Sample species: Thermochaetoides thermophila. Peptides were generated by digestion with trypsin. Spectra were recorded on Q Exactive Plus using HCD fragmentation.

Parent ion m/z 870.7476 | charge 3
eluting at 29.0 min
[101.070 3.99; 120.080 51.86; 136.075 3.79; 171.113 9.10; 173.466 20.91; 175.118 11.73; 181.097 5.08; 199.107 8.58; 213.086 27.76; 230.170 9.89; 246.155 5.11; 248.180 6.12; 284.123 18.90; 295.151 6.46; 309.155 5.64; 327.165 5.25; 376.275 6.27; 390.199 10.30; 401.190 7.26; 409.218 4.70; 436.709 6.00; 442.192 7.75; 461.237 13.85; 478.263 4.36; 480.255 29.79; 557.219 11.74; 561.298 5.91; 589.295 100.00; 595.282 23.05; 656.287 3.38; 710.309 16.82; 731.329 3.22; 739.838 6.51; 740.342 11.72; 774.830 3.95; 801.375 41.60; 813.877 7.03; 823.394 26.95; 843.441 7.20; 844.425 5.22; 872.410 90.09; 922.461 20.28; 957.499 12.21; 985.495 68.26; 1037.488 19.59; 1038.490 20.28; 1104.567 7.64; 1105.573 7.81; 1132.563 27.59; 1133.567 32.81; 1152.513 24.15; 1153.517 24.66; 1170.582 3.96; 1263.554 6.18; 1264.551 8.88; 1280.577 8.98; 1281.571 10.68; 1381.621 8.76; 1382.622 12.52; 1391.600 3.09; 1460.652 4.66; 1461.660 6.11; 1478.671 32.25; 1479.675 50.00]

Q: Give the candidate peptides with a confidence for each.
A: [TMT6plex]-C[Carbamidomethyl]AQPDALFPTQDDVLDDAYAR
How sure: confident

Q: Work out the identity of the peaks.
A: Q immonium = 101.070; F immonium = 120.080; Y immonium = 136.075; internal PT-CO = 171.113; y1 = 175.118; internal PT-H2O = 181.097; internal PT = 199.107; internal PD = 213.086; cleaved tag = 230.170; y2 = 246.155; internal PDA = 284.123; internal PTQ-H2O = 309.155; internal PTQ = 327.165; b1 = 390.199; y3 = 409.218; internal PTQD = 442.192; b2 = 461.237; y4 = 480.255; internal PTQDD = 557.219; a3 = 561.298; b3 = 589.295; y5 = 595.282; internal PTQDDV = 656.287; y6 = 710.309; y13-NH3^2 = 731.329; y13^2 = 739.838; b5 = 801.375; y7 = 823.394; b6 = 872.410; y8 = 922.461; a7 = 957.499; b7 = 985.495; y9 = 1037.488; y9+i = 1038.490; a8 = 1104.567; a8+i = 1105.573; b8 = 1132.563; b8+i = 1133.567; y10 = 1152.513; y10+i = 1153.517; y11-NH3 = 1263.554; y11-NH3+i = 1264.551; y11 = 1280.577; y11+i = 1281.571; y12 = 1381.621; y12+i = 1382.622; y13-H2O = 1460.652; y13-H2O+i = 1461.660; y13 = 1478.671; y13+i = 1479.675

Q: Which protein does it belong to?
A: Peptidase M20 dimerisation domain-containing protein (CTHT_0031810, G0S4V5, Chaetomium thermophilum), residues 73 to 93.